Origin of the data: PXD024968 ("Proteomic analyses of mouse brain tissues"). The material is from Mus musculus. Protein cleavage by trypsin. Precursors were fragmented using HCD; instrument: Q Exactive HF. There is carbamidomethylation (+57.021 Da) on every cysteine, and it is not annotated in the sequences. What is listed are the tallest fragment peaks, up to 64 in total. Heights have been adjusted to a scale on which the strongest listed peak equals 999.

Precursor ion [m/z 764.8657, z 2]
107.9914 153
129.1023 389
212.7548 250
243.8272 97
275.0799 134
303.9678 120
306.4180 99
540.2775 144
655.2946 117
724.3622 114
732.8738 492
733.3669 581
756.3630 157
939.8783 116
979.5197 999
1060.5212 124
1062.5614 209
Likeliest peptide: CNKM[+15.9949]PVKDTTYR
Chance of being right: 0.90
Mods: oxidation on M4; Share of listed intensity explained: 41%; Bonds covered: 4 of 11; From protein: Titin (Ttn, A2ASS6); Organism: Mus musculus; Observed mass: 1527.717 Da; Stretches of unproven order: C1-N2, K3-M4, P5-K7, T9-R12
Fragment matches: [(275.0799, "b2"), (540.2775, "y4"), (655.2946, "y5"), (756.3630, "precursor-NH3^2+"), (979.5197, "y8"), (1062.5614, "y9-CH4SO")]